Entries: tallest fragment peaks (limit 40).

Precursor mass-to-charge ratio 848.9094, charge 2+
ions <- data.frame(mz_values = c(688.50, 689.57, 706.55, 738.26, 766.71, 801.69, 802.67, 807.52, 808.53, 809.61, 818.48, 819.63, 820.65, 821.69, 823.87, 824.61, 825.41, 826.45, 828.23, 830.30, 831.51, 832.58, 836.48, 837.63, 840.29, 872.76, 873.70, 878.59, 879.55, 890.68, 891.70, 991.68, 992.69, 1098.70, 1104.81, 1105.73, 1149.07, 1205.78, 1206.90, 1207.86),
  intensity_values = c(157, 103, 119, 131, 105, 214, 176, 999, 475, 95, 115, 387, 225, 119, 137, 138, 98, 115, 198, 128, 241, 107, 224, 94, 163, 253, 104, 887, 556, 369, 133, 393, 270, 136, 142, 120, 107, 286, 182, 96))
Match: SM[Oxidation]SAVTLLAPDDDAFK
P(correct): 90%
Modified residues: oxidation on M2
Molecular formula: C73H117N17O27S
Monoisotopic mass: 1695.8026 Da
Precursor mass error: +1.0 ppm
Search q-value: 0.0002
Neutral mass: 1695.804 Da
Stretches of unproven order: S1-V5, P10-K16
Interpreted peaks: 688.50 -> b7-H2O | 706.55 -> b7 | 801.69 -> b8-H2O | 807.52 -> y7 | 808.53 -> y7 isotope | 819.63 -> b8 | 820.65 -> b8 isotope | 840.29 -> p-H2O^2+ | 878.59 -> y8 | 879.55 -> y8 isotope | 890.68 -> b9 | 891.70 -> b9 isotope | 991.68 -> y9 | 992.69 -> y9 isotope | 1104.81 -> y10 | 1105.73 -> y10 isotope | 1205.78 -> y11 | 1206.90 -> y11 isotope

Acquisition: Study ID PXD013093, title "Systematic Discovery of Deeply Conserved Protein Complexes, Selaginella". Sample species: Selaginella moellendorffii. Experimental condition: run type: fraction series; material: green tissue; extract: native protein extract, size exclusion chromatography; fraction: SEC fraction 05. The proteins underwent trypsin digestion. Spectrometer: Orbitrap Fusion Lumos. Low-resolution MS/MS; allow 0.5 m/z on fragment masses.